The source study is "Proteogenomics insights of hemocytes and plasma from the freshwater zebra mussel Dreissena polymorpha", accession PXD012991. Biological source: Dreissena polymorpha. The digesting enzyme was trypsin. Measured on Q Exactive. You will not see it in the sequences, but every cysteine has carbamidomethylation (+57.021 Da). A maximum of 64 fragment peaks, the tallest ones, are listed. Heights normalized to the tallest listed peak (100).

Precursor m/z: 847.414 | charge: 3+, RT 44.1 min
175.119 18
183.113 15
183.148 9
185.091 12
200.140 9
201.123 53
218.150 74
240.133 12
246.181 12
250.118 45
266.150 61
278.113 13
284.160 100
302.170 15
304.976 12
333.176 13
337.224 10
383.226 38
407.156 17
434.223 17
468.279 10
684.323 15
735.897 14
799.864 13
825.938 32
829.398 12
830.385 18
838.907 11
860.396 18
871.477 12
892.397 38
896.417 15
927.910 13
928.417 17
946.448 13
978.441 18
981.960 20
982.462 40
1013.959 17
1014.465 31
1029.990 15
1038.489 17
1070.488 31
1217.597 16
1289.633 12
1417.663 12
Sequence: VTTVLATAGQGNDRPM[+15.9949]EVSYTDAK 99%
Theoretical neutral mass: 2539.2224 Da
Share of listed intensity explained: 55%
Assigned peaks: 183.113 = b2-H2O; 200.140 = y2-H2O; 201.123 = b2; 218.150 = y2; 284.160 = b3-H2O; 302.170 = b3; 333.176 = y3; 383.226 = b4-H2O; 434.223 = y4; 684.323 = y6; 799.864 = y14 2+; 860.396 = y16-CH4SO 2+; 892.397 = y16 2+; 927.910 = y17 2+; 928.417 = y17 2+ M+1; 978.441 = y18 2+; 981.960 = y19-CH4SO 2+; 982.462 = y19-CH4SO 2+ M+1; 1013.959 = y19 2+; 1014.465 = y19 2+ M+1